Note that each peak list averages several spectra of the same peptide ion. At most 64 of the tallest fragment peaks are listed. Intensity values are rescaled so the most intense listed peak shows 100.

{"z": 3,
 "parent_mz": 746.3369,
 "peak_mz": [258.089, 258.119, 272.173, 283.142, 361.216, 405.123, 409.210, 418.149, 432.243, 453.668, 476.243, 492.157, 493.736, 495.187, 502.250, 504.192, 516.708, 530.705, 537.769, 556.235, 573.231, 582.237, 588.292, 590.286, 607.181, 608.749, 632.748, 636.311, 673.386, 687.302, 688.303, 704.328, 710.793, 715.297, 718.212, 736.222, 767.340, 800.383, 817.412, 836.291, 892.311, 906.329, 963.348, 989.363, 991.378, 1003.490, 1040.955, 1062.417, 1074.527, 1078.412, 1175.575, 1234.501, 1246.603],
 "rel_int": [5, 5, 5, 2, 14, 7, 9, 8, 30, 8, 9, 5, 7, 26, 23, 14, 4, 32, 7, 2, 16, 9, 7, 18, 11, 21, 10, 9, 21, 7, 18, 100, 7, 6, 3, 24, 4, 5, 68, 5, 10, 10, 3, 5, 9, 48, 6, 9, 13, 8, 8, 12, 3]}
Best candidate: GVPC[+57.0215]M[+15.9949]SDEVATAWLNNN[+0.9840]SVR (0.95)
Elemental formula: C92H145N27O34S2
Bond coverage: 11 of 19
Order taken from the database: G1-V2, P3-E8, S18-R20
Explained peaks:
- int(PC[+57.0215]), 258.089
- int(AW), 258.119
- y3+, 361.216
- int(PC[+57.0215]M[+15.9949]), 405.123
- y7++, 409.210
- y4+, 476.243
- int(PC[+57.0215]M[+15.9949]S), 492.157
- y8-NH3++, 493.736
- y8++, 502.250
- int(VPC[+57.0215]M[+15.9949]), 504.192
- y9++, 537.769
- y10++, 588.292
- y5+, 590.286
- int(PC[+57.0215]M[+15.9949]SD), 607.181
- y6-NH3+, 687.302
- y6+, 704.328
- int(PC[+57.0215]M[+15.9949]SDE), 736.222
- y7-NH3+, 800.383
- y7+, 817.412
- b8+, 892.311
- b9+, 991.378
- y8+, 1003.490
- y18++, 1040.955
- b10+, 1062.417
- y9+, 1074.527
- y10+, 1175.575
- b12+, 1234.501
- y11+, 1246.603

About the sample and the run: This one is from Zea mays. Fragmentation used: CID.